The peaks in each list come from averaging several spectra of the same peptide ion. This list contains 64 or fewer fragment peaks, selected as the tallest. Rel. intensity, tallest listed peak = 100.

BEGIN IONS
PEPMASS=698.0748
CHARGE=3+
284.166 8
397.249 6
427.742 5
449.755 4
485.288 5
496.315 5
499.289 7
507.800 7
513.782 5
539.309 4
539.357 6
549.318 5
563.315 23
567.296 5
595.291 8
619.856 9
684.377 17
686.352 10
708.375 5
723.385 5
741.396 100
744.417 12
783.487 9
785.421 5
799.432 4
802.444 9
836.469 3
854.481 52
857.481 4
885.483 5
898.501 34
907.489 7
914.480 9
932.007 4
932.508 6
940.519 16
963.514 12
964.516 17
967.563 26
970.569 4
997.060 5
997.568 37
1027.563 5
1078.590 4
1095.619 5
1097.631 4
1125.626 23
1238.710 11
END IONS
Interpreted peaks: 284.166 y2 +HK, 397.249 y3 +L, 496.315 y4 +V, 684.377 y6 +GM, 741.396 y7 +G, 854.481 y8 +I, 427.742 y8++, 967.563 y9 +L, 1095.619 y10 +Q, 940.519 y17++, 997.060 y18++ +L, 539.357 b5, 898.501 b8 +PFD, 449.755 b8++, 997.568 b9 +V, 499.289 b9++, 1125.626 b10 +Q, 563.315 b10++, 1238.710 b11 +L, 619.856 b11++, 1078.590 y10-NH3, 932.007 y17-NH3++, 1097.631 a10, 932.508 y17-NH3++ 13C
Candidate peptides: {"VLGLRPFDVQLIGGMVLHK": 0.99}
PTMs: none | Formula: C97H162N26O23S | Calculated mass: 2091.2027 Da | Backbone bonds with an ion: 12 of 18 | Residues the ladder does not order: G3-R5, P6-D8, G14-M15, H18-K19

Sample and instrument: The sample originates from Zea mays. Precursor fragmentation: CID.